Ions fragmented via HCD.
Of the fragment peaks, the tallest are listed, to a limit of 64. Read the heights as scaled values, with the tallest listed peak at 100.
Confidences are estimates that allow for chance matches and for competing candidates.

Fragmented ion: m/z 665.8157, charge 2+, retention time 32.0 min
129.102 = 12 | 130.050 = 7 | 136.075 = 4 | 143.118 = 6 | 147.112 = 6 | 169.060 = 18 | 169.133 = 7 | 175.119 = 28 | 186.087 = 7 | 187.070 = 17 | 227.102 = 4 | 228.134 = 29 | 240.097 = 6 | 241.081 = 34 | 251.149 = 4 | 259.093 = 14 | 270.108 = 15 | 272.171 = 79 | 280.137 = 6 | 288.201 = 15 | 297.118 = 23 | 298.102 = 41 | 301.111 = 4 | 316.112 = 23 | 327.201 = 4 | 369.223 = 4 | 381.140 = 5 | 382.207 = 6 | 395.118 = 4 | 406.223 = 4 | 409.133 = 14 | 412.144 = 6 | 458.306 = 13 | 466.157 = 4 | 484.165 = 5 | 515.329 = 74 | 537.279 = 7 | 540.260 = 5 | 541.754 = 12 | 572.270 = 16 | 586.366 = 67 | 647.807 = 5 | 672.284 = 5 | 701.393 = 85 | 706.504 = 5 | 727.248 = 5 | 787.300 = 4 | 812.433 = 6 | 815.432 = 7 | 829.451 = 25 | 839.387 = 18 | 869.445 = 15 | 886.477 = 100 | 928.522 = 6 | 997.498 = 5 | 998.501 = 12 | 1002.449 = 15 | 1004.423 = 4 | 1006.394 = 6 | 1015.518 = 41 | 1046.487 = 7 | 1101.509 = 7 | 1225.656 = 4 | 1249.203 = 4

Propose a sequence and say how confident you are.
{"EGEEGQDAGGLLR": "99%"}

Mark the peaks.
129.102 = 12 ? | 130.050 = 7 ? | 136.075 = 4 ? | 143.118 = 6 ? | 147.112 = 6 ? | 169.060 = 18 b2-H2O+ | 169.133 = 7 ? | 175.119 = 28 y1+ | 186.087 = 7 int(GQ) | 187.070 = 17 b2+ | 227.102 = 4 ? | 228.134 = 29 int(GGL) | 240.097 = 6 ? | 241.081 = 34 int(EE-H2O) | 251.149 = 4 ? | 259.093 = 14 int(EE) | 270.108 = 15 ? | 272.171 = 79 ? | 280.137 = 6 ? | 288.201 = 15 y2+ | 297.118 = 23 ? | 298.102 = 41 b3-H2O+ | 301.111 = 4 int(GQD) | 316.112 = 23 b3+ | 327.201 = 4 ? | 369.223 = 4 ? | 381.140 = 5 ? | 382.207 = 6 ? | 395.118 = 4 ? | 406.223 = 4 y8-H2O++ | 409.133 = 14 ? | 412.144 = 6 ? | 458.306 = 13 y4+ | 466.157 = 4 ? | 484.165 = 5 b5-H2O+ | 515.329 = 74 y5+ | 537.279 = 7 ? | 540.260 = 5 ? | 541.754 = 12 ? | 572.270 = 16 ? | 586.366 = 67 y6+ | 647.807 = 5 ? | 672.284 = 5 ? | 701.393 = 85 y7+ | 706.504 = 5 ? | 727.248 = 5 b7-H2O+ | 787.300 = 4 ? | 812.433 = 6 y8-NH3+ | 815.432 = 7 ? | 829.451 = 25 y8+ | 839.387 = 18 ? | 869.445 = 15 y9-NH3+ | 886.477 = 100 y9+ | 928.522 = 6 ? | 997.498 = 5 y10-H2O+ | 998.501 = 12 y10-NH3+ | 1002.449 = 15 ? | 1004.423 = 4 ? | 1006.394 = 6 ? | 1015.518 = 41 y10+ | 1046.487 = 7 ? | 1101.509 = 7 ? | 1225.656 = 4 ? | 1249.203 = 4 ?

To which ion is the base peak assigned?
Ion y9+ is the peak at m/z 886.477: the last 9 residues (GQDAGGLLR), charge 1+.

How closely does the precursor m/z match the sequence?
Calculated m/z 665.8153 implies an error of +0.6 ppm.

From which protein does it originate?
E3 ubiquitin-protein ligase HUWE1 (HUWE1, Q7Z6Z7), residues 4051 to 4063.